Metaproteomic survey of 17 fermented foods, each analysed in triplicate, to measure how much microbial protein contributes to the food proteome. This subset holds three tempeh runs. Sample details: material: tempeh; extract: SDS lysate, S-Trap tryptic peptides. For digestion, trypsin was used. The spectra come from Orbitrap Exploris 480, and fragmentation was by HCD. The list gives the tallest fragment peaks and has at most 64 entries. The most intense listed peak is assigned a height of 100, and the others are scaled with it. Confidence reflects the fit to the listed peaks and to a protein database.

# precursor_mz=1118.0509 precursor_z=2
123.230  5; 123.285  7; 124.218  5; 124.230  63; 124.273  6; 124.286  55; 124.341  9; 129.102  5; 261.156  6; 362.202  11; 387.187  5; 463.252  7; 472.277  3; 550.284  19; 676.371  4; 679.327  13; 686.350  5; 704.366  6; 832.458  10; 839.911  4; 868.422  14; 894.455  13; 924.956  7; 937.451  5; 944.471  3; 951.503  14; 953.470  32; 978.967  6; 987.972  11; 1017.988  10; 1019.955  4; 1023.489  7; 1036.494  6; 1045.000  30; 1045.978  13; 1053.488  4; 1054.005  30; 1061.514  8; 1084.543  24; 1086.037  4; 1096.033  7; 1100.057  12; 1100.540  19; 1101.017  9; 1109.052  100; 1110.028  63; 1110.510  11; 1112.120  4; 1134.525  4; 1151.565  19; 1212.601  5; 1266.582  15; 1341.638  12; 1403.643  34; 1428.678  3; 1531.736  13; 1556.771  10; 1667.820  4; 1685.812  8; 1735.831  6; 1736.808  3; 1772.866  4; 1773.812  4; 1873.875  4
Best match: LSEGLGFKHDQESKESTTNK - high
Mods: none; Molecular formula: C94H151N27O36; Theoretical neutral mass: 2234.0815 Da; Share of listed intensity explained: 61%; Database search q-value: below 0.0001; Observed mass: 2234.087 Da; Stretches of unproven order: none
Assignments:
1109.052: p-H2O²⁺
1403.643: y12
953.470: y17²⁺
1045.000: b19²⁺
1084.543: b10
550.284: y5
1151.565: y10
1266.582: y11
868.422: y15²⁺
951.503: b9-H2O
679.327: y6
894.455: y8
1531.736: y13
1341.638: b12
362.202: y3
987.972: b18²⁺
1017.988: y18²⁺
832.458: b8
1556.771: b14
1685.812: b15
1061.514: y19²⁺
1023.489: y9
463.252: y4
924.956: y16²⁺
261.156: y2
704.366: b7
978.967: b18-H2O²⁺
1036.494: b19-NH3²⁺
1735.831: y15
937.451: b17²⁺
129.102: y1-H2O
1212.601: b11
387.187: b4
686.350: b7-H2O
1667.820: b15-H2O
1134.525: y10-NH3
1772.866: b16
1873.875: b17
676.371: a7
839.911: y14²⁺
944.471: y17-H2O²⁺
1428.678: b13